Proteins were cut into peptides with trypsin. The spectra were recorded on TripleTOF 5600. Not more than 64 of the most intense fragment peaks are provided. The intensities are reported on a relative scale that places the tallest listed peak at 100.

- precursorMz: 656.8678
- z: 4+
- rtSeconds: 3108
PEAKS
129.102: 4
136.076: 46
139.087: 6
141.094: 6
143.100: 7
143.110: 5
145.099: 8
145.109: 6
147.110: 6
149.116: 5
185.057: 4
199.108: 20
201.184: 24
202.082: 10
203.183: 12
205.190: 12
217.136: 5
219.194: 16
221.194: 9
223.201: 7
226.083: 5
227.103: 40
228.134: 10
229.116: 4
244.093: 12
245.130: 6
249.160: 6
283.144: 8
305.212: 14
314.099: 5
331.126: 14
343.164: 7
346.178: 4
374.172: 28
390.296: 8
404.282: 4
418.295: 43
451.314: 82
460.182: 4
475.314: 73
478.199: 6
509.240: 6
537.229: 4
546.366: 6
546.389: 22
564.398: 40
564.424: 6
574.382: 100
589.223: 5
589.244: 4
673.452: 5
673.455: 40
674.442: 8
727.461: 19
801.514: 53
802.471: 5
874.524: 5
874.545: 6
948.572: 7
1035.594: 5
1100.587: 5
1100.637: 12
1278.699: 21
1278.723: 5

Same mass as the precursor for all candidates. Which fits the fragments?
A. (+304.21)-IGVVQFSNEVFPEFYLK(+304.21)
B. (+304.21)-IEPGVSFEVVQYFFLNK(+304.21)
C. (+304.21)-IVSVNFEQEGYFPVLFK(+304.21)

(+304.21)-IGVVQFSNEVFPEFYLK(+304.21), candidate A.

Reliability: 99%
Marked peaks:
ion	m/z
imm(Y)	136.076
int. PE-CO	199.108
int. SN	202.082
int. NE-H2O	226.083
int. PE	227.103
int. VQ	228.134
int. EV	229.116
int. NE	244.093
intact tag	305.212
a1	390.296
b1	418.295
y1	451.314
b2	475.314
int. PEFY	537.229
a3	546.389
y2	564.398
b3	574.382
b4	673.455
y3	727.461
b5	801.514
y4	874.524
b6	948.572
b7	1035.594
y6	1100.637
b9	1278.699